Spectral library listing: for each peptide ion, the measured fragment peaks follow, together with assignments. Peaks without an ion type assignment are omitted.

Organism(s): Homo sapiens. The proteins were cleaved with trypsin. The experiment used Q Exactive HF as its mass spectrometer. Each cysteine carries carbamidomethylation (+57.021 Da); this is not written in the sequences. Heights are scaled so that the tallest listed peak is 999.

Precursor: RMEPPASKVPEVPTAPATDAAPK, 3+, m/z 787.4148
1. 129.102 (451) (y1-H2O)
2. 171.113 (37) (int PT-CO)
3. 181.097 (36) (int PT-H2O)
4. 199.107 (192) (int PT)
5. 216.134 (225) (int SK)
6. 226.154 (29) (y2-H2O)
7. 227.103 (786) (int EP)
8. 244.166 (352) (y2)
9. 252.133 (43) (int PTA-H2O)
10. 270.144 (86) (int PTA)
11. 298.175 (53) (y3-NH3)
12. 315.203 (48) (y3)
13. 326.171 (415) (int VPE)
14. 385.172 (109) (int PATD)
15. 386.240 (128) (y4)
16. 417.191 (390) (b3)
17. 440.228 (49) (b8-H2O^2+)
18. 456.206 (92) (int PATDA)
19. 489.763 (298) (b9-H2O^2+)
20. 498.767 (374) (b9^2+)
21. 514.245 (29) (b4)
22. 520.274 (133) (y11^2+)
23. 527.244 (145) (int PATDAA)
24. 595.305 (52) (int PEVPTA)
25. 602.809 (51) (b11-H2O^2+)
26. 611.818 (109) (b11^2+)
27. 661.351 (142) (b12^2+)
28. 682.336 (280) (b6)
29. 682.852 (84) (y14^2+)
30. 751.351 (31) (b7-H2O)
31. 769.368 (384) (b7)
32. 770.400 (477) (y8)
33. 841.432 (107) (y9)
34. 897.467 (313) (b8)
35. 942.476 (50) (y10)
36. 968.535 (341) (a9)
37. 979.479 (37) (b19-NH3^2+)
38. 996.527 (492) (b9)
39. 1021.526 (33) (y11-H2O)
40. 1039.542 (999) (y11)
41. 1138.603 (55) (y12)
42. 1222.634 (51) (b11)
43. 1267.646 (37) (y13)
44. 1321.689 (101) (b12)
45. 1364.703 (301) (y14)
Probability: 0.99

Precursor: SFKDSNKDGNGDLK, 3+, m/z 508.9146
1. 101.108 (15) (immonium K)
2. 120.081 (110) (immonium F)
3. 129.102 (999) (y1-H2O)
4. 130.086 (245) (y1-NH3)
5. 147.113 (426) (y1)
6. 207.113 (521) (a2)
7. 235.107 (33) (b2)
8. 242.186 (31) (y2-H2O)
9. 260.197 (282) (y2)
10. 478.229 (52) (b4)
11. 524.258 (23) (y10^2+)
12. 581.768 (60) (y11^2+)
13. 603.311 (88) (y6)
14. 633.271 (23) (b12^2+)
15. 637.300 (23) (y12-NH3^2+)
16. 645.819 (26) (y12^2+)
17. 718.335 (97) (y7)
18. 1162.518 (14) (y11)
Probability: 0.99

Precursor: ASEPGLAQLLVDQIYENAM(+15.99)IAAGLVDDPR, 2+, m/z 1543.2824
1. 155.082 (24) (int PG)
2. 175.120 (81) (y1)
3. 255.145 (23) (y2-NH3)
4. 268.165 (50) (int PGL)
5. 272.172 (999) (y2)
6. 339.203 (44) (int PGLA)
7. 387.197 (19) (y3)
8. 441.272 (11) (int LLVD)
9. 502.228 (17) (y4)
10. 537.267 (21) (b6-H2O)
11. 555.274 (21) (b6)
12. 580.343 (96) (int PGLAQL)
13. 601.289 (22) (y5)
14. 608.295 (14) (b7-H2O)
15. 754.373 (17) (b8)
16. 771.404 (77) (y7)
17. 842.435 (67) (y8)
18. 867.451 (46) (b9)
19. 913.477 (85) (y9)
20. 980.543 (17) (b10)
21. 1026.552 (21) (y10)
22. 1173.593 (21) (y11)
23. 1358.657 (21) (y13)
24. 1650.769 (20) (y15)
25. 2006.913 (18) (y18)
Probability: 0.99